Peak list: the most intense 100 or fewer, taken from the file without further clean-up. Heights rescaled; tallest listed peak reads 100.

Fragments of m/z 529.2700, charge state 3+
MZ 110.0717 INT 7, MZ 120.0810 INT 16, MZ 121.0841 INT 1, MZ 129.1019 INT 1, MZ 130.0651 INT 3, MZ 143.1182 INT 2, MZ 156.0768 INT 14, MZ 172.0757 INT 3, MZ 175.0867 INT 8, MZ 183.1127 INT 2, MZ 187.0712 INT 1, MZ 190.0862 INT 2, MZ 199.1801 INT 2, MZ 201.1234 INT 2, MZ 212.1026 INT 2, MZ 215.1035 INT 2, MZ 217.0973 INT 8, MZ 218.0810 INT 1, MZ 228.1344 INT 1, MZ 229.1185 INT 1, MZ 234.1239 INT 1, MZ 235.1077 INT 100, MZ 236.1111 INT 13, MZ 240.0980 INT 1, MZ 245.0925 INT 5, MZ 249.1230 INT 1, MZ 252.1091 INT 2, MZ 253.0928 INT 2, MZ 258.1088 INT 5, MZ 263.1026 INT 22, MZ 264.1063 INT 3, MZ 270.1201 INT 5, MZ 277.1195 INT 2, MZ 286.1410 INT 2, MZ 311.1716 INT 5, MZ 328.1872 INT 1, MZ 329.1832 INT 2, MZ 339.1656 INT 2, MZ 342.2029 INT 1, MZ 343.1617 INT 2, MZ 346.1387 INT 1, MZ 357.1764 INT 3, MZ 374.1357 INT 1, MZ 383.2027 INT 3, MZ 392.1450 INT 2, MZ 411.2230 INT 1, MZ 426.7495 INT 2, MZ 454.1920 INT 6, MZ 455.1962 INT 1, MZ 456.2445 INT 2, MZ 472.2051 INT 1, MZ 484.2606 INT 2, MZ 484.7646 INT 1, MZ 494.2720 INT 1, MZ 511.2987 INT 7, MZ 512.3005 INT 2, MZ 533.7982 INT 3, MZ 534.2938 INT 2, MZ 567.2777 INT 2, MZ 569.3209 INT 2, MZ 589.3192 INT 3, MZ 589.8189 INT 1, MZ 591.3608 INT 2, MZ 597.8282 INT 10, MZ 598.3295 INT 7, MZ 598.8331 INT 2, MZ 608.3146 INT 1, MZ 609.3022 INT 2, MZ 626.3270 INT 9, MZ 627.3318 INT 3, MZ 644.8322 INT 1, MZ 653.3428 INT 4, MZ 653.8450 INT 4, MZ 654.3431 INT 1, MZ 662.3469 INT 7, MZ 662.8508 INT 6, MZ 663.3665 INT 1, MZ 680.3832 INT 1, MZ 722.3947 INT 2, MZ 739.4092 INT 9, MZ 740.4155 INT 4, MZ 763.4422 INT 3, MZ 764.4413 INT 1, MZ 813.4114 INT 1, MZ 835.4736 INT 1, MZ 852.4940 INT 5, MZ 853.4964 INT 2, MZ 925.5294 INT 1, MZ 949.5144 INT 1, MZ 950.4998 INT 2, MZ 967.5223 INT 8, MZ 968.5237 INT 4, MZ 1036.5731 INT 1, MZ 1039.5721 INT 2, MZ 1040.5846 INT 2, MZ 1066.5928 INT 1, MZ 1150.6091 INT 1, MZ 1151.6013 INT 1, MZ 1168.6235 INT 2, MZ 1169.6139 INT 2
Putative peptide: DFEGAVDLLDKLNH
How sure: very likely, 90%
Mods: none
Formula: C70H108N18O24
Calculated mass: 1584.7784 Da
Matched intensity: 80%
Bonds covered: 12 of 13
Protein match: Exocyst complex component 8 (EXOC8, Q8IYI6)
Position in protein: 352-365
Neutral mass: 1584.788 Da
What each peak is: a2 (235.1077); b2 (263.1026); imm F (120.0810); y1 (156.0768); a2 isotope (236.1111); y11 2+ (597.8282); y6 (739.4092); y5 (626.3270); y8 (967.5223); y4 (511.2987); y12 2+ (662.3469); imm H (110.0717); y11 2+ isotope (598.3295); y12 2+ isotope (662.8508); y2 (270.1201); b2-H2O (245.0925); y7 (852.4940); internal-EGA (258.1088); y8 isotope (968.5237); y12-H2O 2+ (653.3428); y6 isotope (740.4155); y12-H2O 2+ isotope (653.8450); y5 isotope (627.3318); y9 2+ (533.7982); b2 isotope (264.1063); internal-EGAV (357.1764); y11-NH3 2+ (589.3192); y3 (383.2027); internal-GAVD (343.1617); y4 isotope (512.3005); y11 2+ 2nd isotope (598.8331); b3 (392.1450); y7 isotope (853.4964); y5-NH3 (609.3022); y10 2+ (569.3209); y8 2+ (484.2606); internal-AVD (286.1410); y7 2+ (426.7495); y8-NH3 (950.4998); y2-H2O (252.1091); internal-DL-CO (201.1234); internal-FE (277.1195); internal-VD (215.1035); y2-NH3 (253.0928); internal-EGA-H2O (240.0980); internal-LN (228.1344); y4-NH3 (494.2720); y12-H2O 2+ 2nd isotope (654.3431); y8-H2O (949.5144); internal-DL (229.1185); y8 2+ isotope (484.7646); internal-FE-CO (249.1230); imm F isotope (121.0841); internal-EG (187.0712); internal-VDL (328.1872); y11-NH3 2+ isotope (589.8189); b3-H2O (374.1357); y7-NH3 (835.4736); internal-DLL (342.2029); y9 (1066.5928); y5-H2O (608.3146)

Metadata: Taxonomy: Homo sapiens. Fragmented using HCD.